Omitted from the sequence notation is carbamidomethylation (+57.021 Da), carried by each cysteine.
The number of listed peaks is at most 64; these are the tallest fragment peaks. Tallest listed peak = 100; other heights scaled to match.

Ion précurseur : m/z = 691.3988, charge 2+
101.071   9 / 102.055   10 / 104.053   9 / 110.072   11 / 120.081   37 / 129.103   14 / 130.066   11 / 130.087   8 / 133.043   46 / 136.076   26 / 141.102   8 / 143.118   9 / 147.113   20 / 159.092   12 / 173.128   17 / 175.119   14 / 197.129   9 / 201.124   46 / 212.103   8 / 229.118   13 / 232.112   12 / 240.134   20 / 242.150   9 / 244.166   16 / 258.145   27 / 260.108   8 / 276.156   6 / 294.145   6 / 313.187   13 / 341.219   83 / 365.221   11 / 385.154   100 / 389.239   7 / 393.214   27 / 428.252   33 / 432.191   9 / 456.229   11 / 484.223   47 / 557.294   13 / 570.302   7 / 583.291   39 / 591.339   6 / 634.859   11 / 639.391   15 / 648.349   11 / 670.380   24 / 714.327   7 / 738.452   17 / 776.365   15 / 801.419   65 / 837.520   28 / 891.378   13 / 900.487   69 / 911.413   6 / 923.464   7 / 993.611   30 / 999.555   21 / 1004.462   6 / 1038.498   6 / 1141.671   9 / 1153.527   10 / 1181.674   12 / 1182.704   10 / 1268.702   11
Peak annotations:
E immonium	102.055
M immonium	104.053
H immonium	110.072
y1-H2O+	129.103
y1-NH3+	130.087
y1+	147.113
a2+	173.128
b2+	201.124
b3-H2O+	240.134
b3+	258.145
y2+	276.156
y3+	389.239
y11++	591.339
y12++	634.859
y6+	738.452
y7+	837.520
y9+	993.611
y11+	1181.674
y12+	1268.702
Best hit: ISGMGVVVHIIEK (almost certain, 99%)
Modifications: none | Calculated mass: 1380.7799 Da | Explained intensity: 25% | Taxon: Gallus gallus | Stretches of unproven order: G5-V6, V8-I10

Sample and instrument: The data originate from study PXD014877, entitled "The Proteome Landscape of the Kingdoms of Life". Sample details: organism: Gallus gallus; fraction: high-pH fraction 7. Protease for the digest: trypsin. MS2 spectra: HCD, acquired on Q Exactive.